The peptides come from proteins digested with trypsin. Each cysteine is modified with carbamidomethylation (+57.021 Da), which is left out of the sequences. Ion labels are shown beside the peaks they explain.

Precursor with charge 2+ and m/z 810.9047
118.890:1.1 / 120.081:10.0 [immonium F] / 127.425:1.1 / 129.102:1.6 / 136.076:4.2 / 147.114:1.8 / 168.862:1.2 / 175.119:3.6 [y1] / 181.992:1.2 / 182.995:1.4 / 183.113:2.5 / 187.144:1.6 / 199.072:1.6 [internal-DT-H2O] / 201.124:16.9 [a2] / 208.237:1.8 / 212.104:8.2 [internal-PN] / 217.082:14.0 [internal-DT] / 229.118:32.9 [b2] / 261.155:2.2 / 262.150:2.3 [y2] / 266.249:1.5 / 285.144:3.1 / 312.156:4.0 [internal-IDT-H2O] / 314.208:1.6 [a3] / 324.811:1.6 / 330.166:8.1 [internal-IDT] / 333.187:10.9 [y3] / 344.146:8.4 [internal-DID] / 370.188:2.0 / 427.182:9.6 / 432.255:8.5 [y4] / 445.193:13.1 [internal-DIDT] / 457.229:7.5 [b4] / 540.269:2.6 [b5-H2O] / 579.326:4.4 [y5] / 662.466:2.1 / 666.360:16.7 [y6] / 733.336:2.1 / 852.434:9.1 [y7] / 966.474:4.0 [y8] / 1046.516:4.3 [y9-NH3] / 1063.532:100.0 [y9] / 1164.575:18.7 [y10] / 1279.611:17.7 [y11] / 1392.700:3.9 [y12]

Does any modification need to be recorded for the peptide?
None to report.

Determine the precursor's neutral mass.
It comes to 1619.795 Da, via (m/z − 1.00728) × 2.

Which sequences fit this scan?
IDIDTPNWSFVASR [firm, 99%]

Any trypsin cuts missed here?
Missed cleavages: none.